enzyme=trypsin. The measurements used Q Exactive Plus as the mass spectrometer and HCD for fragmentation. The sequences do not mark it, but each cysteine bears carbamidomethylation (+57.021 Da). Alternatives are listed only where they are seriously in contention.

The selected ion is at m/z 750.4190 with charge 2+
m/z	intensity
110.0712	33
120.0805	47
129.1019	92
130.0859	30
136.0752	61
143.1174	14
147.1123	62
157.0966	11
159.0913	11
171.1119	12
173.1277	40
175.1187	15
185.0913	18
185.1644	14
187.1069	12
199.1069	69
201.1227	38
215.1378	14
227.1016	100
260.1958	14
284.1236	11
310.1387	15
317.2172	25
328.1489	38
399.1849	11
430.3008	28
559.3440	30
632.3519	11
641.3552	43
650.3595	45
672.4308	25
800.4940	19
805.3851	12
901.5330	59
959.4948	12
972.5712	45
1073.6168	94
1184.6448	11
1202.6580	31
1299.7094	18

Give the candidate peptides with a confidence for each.
ISPETATQIELGLK
Posterior probability: 99%

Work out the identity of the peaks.
129.1019: y1-H2O+, 130.0859: y1-NH3+, 143.1174: internal LG-CO, 147.1123: y1+, 157.0966: internal SP-CO, 171.1119: internal LG, 173.1277: a2+, 185.0913: internal SP, 199.1069: internal PE-CO, 201.1227: b2+, 227.1016: internal PE, 260.1958: y2+, 310.1387: internal PET-H2O, 317.2172: y3+, 328.1489: internal PET, 399.1849: internal PETA, 430.3008: y4+, 559.3440: y5+, 641.3552: y12-H2O++, 650.3595: y12++, 672.4308: y6+, 901.5330: y8+, 972.5712: y9+, 1073.6168: y10+, 1184.6448: y11-H2O+, 1202.6580: y11+, 1299.7094: y12+

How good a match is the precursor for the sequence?
-0.6 ppm, based on a calculated m/z of 750.4194.

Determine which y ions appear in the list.
y1, y2, y3, y4, y5, y6, y8, y9, y10, y11 and y12.

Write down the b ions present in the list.
b2.